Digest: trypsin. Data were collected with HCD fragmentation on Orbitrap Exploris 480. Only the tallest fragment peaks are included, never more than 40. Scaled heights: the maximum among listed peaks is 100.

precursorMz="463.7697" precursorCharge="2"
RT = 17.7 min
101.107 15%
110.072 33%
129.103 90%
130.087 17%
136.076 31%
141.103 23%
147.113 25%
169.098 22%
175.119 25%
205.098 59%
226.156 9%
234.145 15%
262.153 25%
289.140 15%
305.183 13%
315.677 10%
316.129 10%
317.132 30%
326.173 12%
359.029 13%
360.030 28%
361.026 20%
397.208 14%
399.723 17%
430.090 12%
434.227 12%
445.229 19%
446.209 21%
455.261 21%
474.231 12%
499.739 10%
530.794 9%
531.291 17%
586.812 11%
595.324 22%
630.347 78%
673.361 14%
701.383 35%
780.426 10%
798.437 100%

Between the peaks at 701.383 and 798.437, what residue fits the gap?
It works out to 97.054, which fits proline (P) (residue mass 97.053).

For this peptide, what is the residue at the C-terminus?
Lysine, i.e. K.

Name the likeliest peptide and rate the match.
KPAPVEASK, probability 99%

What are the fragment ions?
a1 (101.107); y1-H2O (129.103); y1-NH3 (130.087); y1 (147.113); b2 (226.156); y2 (234.145); y3 (305.183); y6^2+ (315.677); int(PVE) (326.173); int(APVE) (397.208); y8^2+ (399.723); y4 (434.227); prec-NH3^2+ (455.261); y6 (630.347); y7 (701.383); b8 (780.426); y8 (798.437)